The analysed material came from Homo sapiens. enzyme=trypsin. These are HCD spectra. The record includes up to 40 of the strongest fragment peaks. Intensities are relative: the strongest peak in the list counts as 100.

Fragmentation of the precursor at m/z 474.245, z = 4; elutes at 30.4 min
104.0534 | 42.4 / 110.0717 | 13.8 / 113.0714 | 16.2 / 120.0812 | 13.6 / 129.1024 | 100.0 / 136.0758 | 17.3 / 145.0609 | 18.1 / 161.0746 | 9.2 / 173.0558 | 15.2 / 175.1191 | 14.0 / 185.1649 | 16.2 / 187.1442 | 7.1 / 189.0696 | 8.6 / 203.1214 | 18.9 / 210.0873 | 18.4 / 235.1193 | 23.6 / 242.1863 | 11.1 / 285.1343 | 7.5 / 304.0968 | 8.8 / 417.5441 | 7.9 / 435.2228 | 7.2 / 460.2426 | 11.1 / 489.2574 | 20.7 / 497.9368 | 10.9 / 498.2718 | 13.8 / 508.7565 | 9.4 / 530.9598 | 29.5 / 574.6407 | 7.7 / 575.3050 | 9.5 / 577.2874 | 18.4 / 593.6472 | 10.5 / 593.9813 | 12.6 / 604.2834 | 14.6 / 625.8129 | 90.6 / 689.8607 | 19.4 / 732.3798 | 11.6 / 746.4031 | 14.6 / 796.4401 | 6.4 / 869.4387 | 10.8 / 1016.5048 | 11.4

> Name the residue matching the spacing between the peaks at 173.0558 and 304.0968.
The two peaks differ by 131.0410; this matches methionine (M), residue mass 131.0405.

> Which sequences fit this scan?
N[Deamidated]GMVLKPHFHKDWQR (confidence 0.99)

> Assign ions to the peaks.
625.8129: y9^2 | 104.0534: imm(M) | 530.9598: y12^3 | 235.1193: int. PH | 489.2574: y3 | 689.8607: y10^2 | 577.2874: y8^2 | 145.0609: a2 | 173.0558: b2 | 746.4031: y11^2 | 604.2834: y4 | 175.1191: y1 | 498.2718: y11^3 isotope | 110.0717: imm(H) | 120.0812: imm(F) | 593.9813: y14^3 isotope | 732.3798: y5 | 1016.5048: y7 | 460.2426: y10^3 | 242.1863: int. LK | 497.9368: y11^3 | 869.4387: y6 | 593.6472: y14^3 | 508.7565: y7^2 | 161.0746: int. GM-CO | 304.0968: b3 | 189.0696: int. GM | 417.5441: y9^3 | 574.6407: y13^3 | 285.1343: int. HF | 435.2228: y6^2

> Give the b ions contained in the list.
b2 and b3.

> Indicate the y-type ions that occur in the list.
y1, y3, y4, y5, y6, y7, y8, y9, y10, y11, y12, y13 and y14.

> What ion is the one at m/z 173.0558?
m/z 173.0558 is b2: the first 2 residues (NG), charge 1+.

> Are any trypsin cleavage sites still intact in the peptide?
The peptide has 1, after K11.